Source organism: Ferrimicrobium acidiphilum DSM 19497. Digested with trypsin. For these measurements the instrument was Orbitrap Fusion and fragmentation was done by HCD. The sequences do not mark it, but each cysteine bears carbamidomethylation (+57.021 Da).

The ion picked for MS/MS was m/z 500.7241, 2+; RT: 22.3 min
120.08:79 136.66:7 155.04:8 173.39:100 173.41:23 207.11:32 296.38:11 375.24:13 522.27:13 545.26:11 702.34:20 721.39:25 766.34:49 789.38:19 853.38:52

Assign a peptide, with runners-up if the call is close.
* FSDEM(+15.99)LSR [99%]

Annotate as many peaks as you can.
120.08  imm(F)
207.11  a2
375.24  y3
522.27  y4
702.34  y6-CH4SO
766.34  y6
789.38  y7-CH4SO
853.38  y7

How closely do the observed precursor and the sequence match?
The calculated m/z comes out at 500.7238, for an error of +0.5 ppm.